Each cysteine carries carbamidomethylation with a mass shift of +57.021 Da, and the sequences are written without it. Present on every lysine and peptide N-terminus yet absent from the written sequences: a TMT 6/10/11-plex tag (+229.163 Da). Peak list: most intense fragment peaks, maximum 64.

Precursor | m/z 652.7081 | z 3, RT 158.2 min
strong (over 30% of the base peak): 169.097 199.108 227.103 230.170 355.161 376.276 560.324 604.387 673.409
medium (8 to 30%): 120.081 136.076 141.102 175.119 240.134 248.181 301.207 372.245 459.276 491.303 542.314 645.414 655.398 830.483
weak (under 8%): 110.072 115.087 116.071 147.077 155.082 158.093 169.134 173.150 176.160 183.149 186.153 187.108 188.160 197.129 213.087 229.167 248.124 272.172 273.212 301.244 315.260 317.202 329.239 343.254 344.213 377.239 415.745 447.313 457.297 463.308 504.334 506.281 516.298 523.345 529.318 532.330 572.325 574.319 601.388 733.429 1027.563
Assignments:
mz,ion
376.28,y1
491.30,y2
604.39,y3
733.43,y4
830.48,y5
415.75,y5++
301.21,b1
372.25,b2
459.28,b3
560.32,b4
673.41,b5
1027.56,b9
542.31,b4-H2O
655.40,b5-H2O
273.21,a1
532.33,a4
645.41,a5
240.13,int. PAA
355.16,int. PAAD
230.17,whole tag
Candidates, best first:
* AASTIPAADVPELDK, probability 99%
Formula: C81[13C]8H148N18[15N]2O28; Monoisotopic mass: 1955.0981 Da; Bonds covered: 11 of 14; Source protein: Malate dehydrogenase (EMIHUDRAFT_448597, R1B7T2); Organism: Emiliania huxleyi; Observed mass: 1955.102 Da

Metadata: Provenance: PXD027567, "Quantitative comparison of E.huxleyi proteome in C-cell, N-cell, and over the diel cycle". Biological source: Emiliania huxleyi. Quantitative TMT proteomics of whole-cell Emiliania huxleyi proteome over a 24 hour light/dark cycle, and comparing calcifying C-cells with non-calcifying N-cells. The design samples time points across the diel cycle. Proteins were subjected to digestion with trypsin. MS instrument: Q Exactive HF | fragmentation: HCD.